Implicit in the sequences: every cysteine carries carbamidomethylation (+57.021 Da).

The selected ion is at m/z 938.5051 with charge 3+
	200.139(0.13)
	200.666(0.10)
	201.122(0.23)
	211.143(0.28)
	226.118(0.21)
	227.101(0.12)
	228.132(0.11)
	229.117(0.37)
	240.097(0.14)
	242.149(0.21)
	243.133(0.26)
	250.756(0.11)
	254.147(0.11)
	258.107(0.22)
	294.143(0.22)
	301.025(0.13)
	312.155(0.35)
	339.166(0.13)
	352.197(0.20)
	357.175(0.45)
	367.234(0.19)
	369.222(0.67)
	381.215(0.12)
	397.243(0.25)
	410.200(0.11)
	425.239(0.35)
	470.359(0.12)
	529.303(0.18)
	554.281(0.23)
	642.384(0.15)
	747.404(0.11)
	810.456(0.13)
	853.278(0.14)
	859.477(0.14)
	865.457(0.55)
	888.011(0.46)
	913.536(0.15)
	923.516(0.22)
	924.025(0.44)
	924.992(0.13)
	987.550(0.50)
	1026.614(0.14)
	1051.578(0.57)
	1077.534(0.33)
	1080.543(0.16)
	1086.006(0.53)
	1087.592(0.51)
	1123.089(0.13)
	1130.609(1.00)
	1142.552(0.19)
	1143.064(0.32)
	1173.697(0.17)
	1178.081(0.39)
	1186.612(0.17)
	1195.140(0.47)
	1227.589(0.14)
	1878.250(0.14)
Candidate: (pyro)-QTVLESAQQAGVAVLVNRPLNAMPAPR (0.75); (pyro)-QTVLESAQQAGVAVLVNRPLNAMAPPR (0.15)
The order of two neighbouring residues is in doubt.
Precursor neutral mass: 2812.493 Da
Peak labels (best match): 228.132 -> AGV internal | 294.143 -> b3-H2O | 312.155 -> b3 | 397.243 -> a4 | 425.239 -> b4 | 554.281 -> b5 | 888.011 -> y17 2+ | 923.516 -> y18 2+ | 924.025 -> y18 2+ M+1 | 987.550 -> y19 2+ | 1051.578 -> y20 2+ | 1130.609 -> y22 2+ | 1186.612 -> y23-NH3 2+ | 1195.140 -> y23 2+

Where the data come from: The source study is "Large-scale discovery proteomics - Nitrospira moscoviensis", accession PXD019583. Origin (species): Nitrospira moscoviensis. Recorded for this sample: run type: fraction series; strain: M-1; genome: NZ_CP011801.1; material: cells; medium: NOB mineral salts medium with nitrite; setting: membrane bioreactor, steady state; extract: soluble protein fraction, high pH reversed-phase fractionated; fraction: high pH fraction 8. Digest: trypsin. Source instrument: Q Exactive.